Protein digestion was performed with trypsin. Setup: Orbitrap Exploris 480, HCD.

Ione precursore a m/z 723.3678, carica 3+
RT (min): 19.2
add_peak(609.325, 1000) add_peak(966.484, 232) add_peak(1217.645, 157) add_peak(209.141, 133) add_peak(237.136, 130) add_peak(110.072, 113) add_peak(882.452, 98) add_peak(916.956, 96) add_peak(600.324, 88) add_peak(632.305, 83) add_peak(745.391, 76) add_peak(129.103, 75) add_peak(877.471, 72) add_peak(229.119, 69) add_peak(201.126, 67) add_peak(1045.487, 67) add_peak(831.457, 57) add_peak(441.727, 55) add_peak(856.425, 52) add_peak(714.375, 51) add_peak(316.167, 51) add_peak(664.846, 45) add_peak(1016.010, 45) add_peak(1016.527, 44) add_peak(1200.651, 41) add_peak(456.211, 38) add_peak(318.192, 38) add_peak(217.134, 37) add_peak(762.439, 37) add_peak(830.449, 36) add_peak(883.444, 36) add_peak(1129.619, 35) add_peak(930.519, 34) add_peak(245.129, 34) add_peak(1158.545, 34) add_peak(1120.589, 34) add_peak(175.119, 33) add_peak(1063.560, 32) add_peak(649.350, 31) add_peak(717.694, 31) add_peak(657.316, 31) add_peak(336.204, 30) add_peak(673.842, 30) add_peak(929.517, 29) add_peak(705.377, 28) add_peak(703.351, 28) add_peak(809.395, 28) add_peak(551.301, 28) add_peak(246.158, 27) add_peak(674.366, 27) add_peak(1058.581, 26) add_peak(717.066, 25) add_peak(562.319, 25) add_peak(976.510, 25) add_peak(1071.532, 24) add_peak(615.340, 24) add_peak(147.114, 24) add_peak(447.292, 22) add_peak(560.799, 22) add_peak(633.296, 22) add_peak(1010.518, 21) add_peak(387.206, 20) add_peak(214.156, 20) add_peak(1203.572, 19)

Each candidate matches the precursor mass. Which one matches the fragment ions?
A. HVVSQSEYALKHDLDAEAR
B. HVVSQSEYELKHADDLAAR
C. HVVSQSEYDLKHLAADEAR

C

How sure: firm, 99%
Peak identities:
- 966.484: y17²⁺
- 209.141: a2
- 237.136: b2
- 110.072: H immonium
- 882.452: y8
- 916.956: y16²⁺
- 632.305: y6
- 745.391: y7
- 441.727: y8²⁺
- 1016.010: y18²⁺
- 318.192: b3-H2O
- 1158.545: b10
- 175.119: y1
- 717.694: precursor-NH3³⁺
- 336.204: b3
- 703.351: b12-H2O²⁺
- 809.395: y14²⁺
- 551.301: b5
- 246.158: y2
- 562.319: y10²⁺